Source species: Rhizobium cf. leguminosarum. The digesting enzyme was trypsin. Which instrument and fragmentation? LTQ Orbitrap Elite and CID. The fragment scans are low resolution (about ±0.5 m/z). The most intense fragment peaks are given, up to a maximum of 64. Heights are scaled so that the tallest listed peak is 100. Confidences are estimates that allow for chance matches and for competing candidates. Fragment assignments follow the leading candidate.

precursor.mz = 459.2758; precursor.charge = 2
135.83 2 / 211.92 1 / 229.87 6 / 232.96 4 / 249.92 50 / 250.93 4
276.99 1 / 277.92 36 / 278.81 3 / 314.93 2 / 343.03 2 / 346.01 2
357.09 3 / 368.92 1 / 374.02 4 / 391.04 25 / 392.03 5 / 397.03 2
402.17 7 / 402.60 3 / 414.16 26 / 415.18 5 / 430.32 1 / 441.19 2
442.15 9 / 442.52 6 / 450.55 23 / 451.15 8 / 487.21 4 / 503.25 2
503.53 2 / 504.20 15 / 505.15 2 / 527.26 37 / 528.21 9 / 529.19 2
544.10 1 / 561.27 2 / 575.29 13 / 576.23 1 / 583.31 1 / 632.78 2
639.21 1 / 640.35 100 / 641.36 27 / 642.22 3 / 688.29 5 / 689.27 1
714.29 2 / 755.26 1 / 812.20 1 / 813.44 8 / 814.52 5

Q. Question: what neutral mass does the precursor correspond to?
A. Result 916.537 Da; calc: (m/z − 1.00728) × 2.

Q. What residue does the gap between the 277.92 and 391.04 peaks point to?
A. The gap equals 113.12 and corresponds to leucine or isoleucine (L/I), which has a residue mass of 113.08.

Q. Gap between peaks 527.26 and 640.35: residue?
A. A difference of 113.09 is observed; it matches leucine or isoleucine (L/I), residue mass 113.08.

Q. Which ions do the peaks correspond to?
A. [(249.92, "a2"), (277.92, "b2"), (374.02, "b3-17"), (391.04, "b3"), (392.03, "b3 iso1"), (402.17, "y7(2+)"), (414.16, "y4"), (415.18, "y4 iso1"), (451.15, "prec-17(2+)"), (487.21, "b4-17"), (504.20, "b4"), (505.15, "b4 iso1"), (527.26, "y5"), (528.21, "y5 iso1"), (640.35, "y6"), (641.36, "y6 iso1"), (714.29, "b6")]

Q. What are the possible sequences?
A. NYLLPLGK (confidence 99%)